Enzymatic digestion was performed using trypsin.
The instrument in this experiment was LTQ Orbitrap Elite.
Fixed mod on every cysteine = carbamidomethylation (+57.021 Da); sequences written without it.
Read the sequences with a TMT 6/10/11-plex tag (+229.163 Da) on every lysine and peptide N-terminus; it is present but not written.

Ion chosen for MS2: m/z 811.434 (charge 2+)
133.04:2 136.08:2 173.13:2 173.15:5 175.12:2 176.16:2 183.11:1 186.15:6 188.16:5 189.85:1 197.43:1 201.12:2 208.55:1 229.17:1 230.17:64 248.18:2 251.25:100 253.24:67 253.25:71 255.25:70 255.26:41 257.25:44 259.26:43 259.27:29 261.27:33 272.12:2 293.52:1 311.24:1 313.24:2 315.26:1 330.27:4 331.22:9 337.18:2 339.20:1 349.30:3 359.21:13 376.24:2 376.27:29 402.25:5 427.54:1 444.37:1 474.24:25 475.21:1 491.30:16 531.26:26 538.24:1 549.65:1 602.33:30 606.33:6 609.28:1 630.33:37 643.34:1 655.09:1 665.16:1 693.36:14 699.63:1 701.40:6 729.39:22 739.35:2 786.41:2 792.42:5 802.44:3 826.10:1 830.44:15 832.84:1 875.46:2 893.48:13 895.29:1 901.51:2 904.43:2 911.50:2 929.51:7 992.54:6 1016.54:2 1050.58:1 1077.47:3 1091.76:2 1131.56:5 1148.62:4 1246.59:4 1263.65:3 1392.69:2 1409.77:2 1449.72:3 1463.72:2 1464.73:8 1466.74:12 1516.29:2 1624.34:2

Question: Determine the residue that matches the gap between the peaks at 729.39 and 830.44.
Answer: The difference is 101.05, which corresponds to threonine (T), residue mass 101.05.

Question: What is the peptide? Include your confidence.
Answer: EDGVVTVSDDK - near certain, 99%

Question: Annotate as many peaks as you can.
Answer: cleaved tag 230.17; int. DGV 272.12; a1 331.22; b1 359.21; y1 376.27; b2 474.24; y2 491.30; b3 531.26; a4 602.33; y3 606.33; b4 630.33; y4 693.36; a5 701.40; b5 729.39; y5 792.42; a6 802.44; b6 830.44; y6-H2O 875.46; y6 893.48; a7 901.51; b7-H2O 911.50; b7 929.51; y7 992.54; b8 1016.54; b9 1131.56; y9 1148.62; b10 1246.59; y10 1263.65